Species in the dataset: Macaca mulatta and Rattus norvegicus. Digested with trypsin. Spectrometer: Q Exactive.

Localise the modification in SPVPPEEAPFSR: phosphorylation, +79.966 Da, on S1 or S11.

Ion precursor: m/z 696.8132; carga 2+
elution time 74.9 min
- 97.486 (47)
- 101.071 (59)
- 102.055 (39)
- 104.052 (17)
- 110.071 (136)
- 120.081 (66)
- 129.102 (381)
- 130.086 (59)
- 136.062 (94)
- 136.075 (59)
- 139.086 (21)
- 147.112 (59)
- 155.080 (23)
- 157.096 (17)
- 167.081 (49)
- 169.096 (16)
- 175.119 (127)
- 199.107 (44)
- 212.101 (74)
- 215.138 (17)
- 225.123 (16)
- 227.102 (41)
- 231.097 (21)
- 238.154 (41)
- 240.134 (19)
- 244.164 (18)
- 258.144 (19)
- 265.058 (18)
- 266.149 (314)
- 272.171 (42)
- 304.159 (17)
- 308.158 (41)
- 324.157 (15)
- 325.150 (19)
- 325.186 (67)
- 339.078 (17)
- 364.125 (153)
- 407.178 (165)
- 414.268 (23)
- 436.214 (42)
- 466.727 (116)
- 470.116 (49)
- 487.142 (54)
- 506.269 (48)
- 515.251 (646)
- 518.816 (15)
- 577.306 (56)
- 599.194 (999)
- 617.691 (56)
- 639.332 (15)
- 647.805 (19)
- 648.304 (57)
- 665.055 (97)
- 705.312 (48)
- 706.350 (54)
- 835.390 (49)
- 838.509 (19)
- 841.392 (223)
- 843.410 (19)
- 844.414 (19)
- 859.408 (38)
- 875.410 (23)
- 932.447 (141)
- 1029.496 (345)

S1 is the site: S[Phospho]PVPPEEAPFSR. A fit to b3 at 364.125, y9(2+) at 515.251 and y9 at 1029.496 is obtained with S1 and not with S11.

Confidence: 99%
Peak annotations:
y1: 175.12
y4: 506.27
y5: 577.31
y6: 706.35
y7: 835.39
y8: 932.45
y8(2+): 466.73
y9: 1029.50
y9(2+): 515.25
b2: 265.06
b3: 364.13
b2-H3PO4: 167.08
b3-H3PO4: 266.15
int PPE: 324.16
imm. E: 102.06
imm. F: 120.08